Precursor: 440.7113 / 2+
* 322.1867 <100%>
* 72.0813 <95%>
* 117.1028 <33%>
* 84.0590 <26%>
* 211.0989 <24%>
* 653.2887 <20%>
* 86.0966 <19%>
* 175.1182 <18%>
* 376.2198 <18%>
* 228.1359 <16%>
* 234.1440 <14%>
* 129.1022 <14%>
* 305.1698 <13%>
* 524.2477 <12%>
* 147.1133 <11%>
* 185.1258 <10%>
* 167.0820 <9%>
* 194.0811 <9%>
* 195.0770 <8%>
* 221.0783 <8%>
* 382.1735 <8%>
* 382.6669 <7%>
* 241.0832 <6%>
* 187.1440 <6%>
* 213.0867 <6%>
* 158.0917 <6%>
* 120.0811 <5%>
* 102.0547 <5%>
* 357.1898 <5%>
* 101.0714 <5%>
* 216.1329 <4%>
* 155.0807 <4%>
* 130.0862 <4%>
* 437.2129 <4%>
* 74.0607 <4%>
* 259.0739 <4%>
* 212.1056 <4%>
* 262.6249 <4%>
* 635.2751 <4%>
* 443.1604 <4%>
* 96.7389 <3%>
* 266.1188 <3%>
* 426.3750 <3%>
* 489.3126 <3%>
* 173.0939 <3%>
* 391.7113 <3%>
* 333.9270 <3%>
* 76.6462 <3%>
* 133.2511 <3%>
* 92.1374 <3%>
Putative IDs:
- VQESDFR	very high, 99%
Elemental formula: C37H57N11O14 | Matched intensity: 51% | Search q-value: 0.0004 | Protein: Probable dihydroorotate dehydrogenase A (fumarate) (pyrDA, Q9X9S0)
Fragment matches:
175.12,y(1)
322.19,y(2)
437.21,y(3)
524.25,y(4)
262.62,y(4)++
653.29,y(5)
228.14,b(2)
158.09,y(1)-NH3
635.28,y(5)-H2O
382.17,y(6)-H2O++
382.67,y(6)-NH3++
72.08,Imm-V
101.07,Imm-Q
102.05,Imm-E
120.08,Imm-F

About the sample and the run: Organisms in this study: Streptococcus pneumoniae TIGR4 and Streptococcus pneumoniae D39. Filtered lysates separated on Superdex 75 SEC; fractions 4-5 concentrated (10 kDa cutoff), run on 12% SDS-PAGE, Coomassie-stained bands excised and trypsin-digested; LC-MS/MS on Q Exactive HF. Peptides were generated by digestion with trypsin. Spectrometer: Q Exactive HF.